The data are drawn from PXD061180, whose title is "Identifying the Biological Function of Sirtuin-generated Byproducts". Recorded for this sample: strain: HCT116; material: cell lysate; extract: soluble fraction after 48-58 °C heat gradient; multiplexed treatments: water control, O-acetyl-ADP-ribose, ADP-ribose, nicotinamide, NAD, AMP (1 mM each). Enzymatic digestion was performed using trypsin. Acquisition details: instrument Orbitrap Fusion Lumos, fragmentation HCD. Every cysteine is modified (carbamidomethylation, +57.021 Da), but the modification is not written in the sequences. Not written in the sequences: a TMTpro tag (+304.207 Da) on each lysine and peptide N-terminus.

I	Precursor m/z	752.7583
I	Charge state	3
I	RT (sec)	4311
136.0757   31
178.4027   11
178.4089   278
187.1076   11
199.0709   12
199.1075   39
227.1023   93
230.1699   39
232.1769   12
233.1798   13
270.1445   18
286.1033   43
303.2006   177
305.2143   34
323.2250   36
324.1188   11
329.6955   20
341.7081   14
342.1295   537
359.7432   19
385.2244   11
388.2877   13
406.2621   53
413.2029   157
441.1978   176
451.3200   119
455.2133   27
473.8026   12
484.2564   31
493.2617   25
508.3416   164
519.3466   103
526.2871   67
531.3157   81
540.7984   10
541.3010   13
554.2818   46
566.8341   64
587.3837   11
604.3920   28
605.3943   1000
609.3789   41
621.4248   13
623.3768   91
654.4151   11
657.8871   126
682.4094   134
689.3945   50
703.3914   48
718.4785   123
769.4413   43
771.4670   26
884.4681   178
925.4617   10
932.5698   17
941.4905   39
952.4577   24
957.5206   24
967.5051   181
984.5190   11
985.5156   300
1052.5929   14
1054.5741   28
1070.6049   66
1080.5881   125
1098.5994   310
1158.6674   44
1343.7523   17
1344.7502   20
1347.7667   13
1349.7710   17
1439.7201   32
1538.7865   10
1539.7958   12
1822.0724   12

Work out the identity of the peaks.
Y immonium = 136.0757, int PE-CO = 199.1075, int PE = 227.1023, y3++ = 303.2006, intact tag = 305.2143, int PED-H2O = 324.1188, int PED = 342.1295, y4++ = 359.7432, b1 = 406.2621, int PEDV = 441.1978, y1 = 451.3200, int IPED = 455.2133, y2 = 508.3416, b2 = 519.3466, y7++ = 531.3157, int PEDVL = 554.2818, y3-H2O = 587.3837, y3 = 605.3943, a3 = 654.4151, b3 = 682.4094, y4 = 718.4785, b4 = 769.4413, b5 = 884.4681, y6 = 932.5698, a6 = 957.5206, b6-H2O = 967.5051, b6 = 985.5156, a7 = 1070.6049, b7-H2O = 1080.5881, b7 = 1098.5994, y8 = 1158.6674, b10 = 1439.7201, b11 = 1538.7865, b11 isotope = 1539.7958

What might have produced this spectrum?
TLYSDTIPEDVLPGK (0.99)

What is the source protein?
Protocadherin Fat 1 (FAT1, Q14517), residues 3026 to 3040.